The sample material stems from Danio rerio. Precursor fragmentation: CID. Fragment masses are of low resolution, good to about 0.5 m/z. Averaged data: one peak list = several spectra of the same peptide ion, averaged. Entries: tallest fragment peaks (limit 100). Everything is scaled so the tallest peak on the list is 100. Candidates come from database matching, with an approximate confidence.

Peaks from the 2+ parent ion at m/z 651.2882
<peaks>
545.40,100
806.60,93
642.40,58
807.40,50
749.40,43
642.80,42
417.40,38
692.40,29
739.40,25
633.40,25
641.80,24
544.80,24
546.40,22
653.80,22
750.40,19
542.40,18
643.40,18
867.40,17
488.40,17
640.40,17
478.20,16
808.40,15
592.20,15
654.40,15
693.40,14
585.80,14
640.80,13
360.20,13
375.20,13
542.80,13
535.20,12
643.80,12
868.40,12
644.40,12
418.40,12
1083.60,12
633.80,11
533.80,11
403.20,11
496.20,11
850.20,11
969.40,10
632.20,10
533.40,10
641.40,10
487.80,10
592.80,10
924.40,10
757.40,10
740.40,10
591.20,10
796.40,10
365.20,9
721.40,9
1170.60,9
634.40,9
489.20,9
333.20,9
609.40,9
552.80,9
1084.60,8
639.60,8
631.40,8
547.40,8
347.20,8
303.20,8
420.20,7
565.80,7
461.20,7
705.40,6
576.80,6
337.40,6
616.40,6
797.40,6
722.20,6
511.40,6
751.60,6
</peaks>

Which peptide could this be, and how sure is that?
MSGGYGGFGAGGGAR
Certainty: high, 99%

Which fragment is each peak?
m/z 303.20: y3
m/z 360.20: y4
m/z 417.40: y5
m/z 488.40: y6
m/z 545.40: y7
m/z 692.40: y8
m/z 749.40: y9
m/z 806.60: y10
m/z 969.40: y11
m/z 1083.60: y13
m/z 542.40: y13++
m/z 1170.60: y14
m/z 333.20: b4
m/z 496.20: b5
m/z 757.40: b8
m/z 576.80: y14-H2O++
m/z 478.20: b5-H2O
m/z 535.20: b6-H2O
m/z 739.40: b8-H2O
m/z 796.40: b9-H2O
m/z 867.40: b10-H2O
m/z 924.40: b11-H2O
m/z 642.40: parent-H2O++
m/z 418.40: y5 iso1
m/z 546.40: y7 iso1
m/z 693.40: y8 iso1
m/z 740.40: b8-H2O iso1
m/z 750.40: y9 iso1
m/z 797.40: b9-H2O iso1
m/z 807.40: y10 iso1
m/z 868.40: b10-H2O iso1
m/z 1084.60: y13 iso1

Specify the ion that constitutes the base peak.
The ion y7 gives the peak at m/z 545.40; it corresponds to the last 7 residues (GAGGGAR), charge 1+.

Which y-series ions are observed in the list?
y3, y4, y5, y6, y7, y8, y9, y10, y11, y13 and y14.